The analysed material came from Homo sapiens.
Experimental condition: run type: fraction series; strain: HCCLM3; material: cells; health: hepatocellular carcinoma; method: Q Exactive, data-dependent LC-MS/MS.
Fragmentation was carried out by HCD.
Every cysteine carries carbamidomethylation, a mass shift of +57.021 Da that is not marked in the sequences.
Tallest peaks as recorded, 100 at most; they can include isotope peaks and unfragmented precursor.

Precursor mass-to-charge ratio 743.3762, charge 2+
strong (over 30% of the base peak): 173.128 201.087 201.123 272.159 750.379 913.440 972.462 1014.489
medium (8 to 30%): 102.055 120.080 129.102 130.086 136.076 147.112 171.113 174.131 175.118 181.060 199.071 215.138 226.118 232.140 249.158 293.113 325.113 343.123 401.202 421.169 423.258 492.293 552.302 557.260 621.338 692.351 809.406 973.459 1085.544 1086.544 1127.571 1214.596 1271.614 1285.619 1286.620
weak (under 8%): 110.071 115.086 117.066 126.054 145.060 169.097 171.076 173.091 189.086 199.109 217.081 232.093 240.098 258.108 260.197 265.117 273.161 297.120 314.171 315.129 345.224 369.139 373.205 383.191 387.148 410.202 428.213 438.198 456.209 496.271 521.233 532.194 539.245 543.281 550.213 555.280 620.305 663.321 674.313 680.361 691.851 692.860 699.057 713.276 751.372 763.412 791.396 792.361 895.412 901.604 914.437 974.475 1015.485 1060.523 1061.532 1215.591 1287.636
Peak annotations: 147.112 -> y1 +K, 260.197 -> y2 +I, 423.258 -> y3 +Y, 552.302 -> y4 +E, 680.361 -> y5 +Q, 809.406 -> y6 +E, 972.462 -> y7 +Y, 1085.544 -> y8 +I, 543.281 -> y8^2, 1214.596 -> y9 +E, 1285.619 -> y10 +A, 201.123 -> b2 +SL, 272.159 -> b3 +A, 401.202 -> b4 +E, 129.102 -> y1-18, 130.086 -> y1-17, 663.321 -> y5-17, 791.396 -> y6-18, 792.361 -> y6-17, 383.191 -> b4-18, 496.271 -> b5-18, 173.128 -> a2, 373.205 -> a4, 314.171 -> internal-LAE, 369.139 -> internal-EQE-18, 387.148 -> internal-EQE, 421.169 -> internal-YEQ, 550.213 -> internal-YEQE, 102.055 -> imm. E, 136.076 -> imm. Y, 174.131 -> a2+i, 273.161 -> b3+i, 973.459 -> y7+i, 1086.544 -> y8+i, 1215.591 -> y9+i, 1286.620 -> y10+i
Top candidate: SLAEIYEQEYIK, probability 0.99
PTMs: none
Monoisotopic mass: 1484.7399 Da
Mass error: -1.4 ppm
Bond coverage: 10 of 11
Source protein: U3 small nucleolar ribonucleoprotein protein MPP10 (MPHOSPH10, O00566)
Order not shown by the fragments: S1-L2
Apparently also in the isolation window: ESGSLTYEEFLGR (2+, m/z 744.35): 175.118 -> y1, 217.081 -> b2, 232.140 -> y2, 345.224 -> y3, 492.293 -> y4, 621.338 -> y5, 750.379 -> y6, 913.440 -> y7, 1014.489 -> y8, 1127.571 -> y9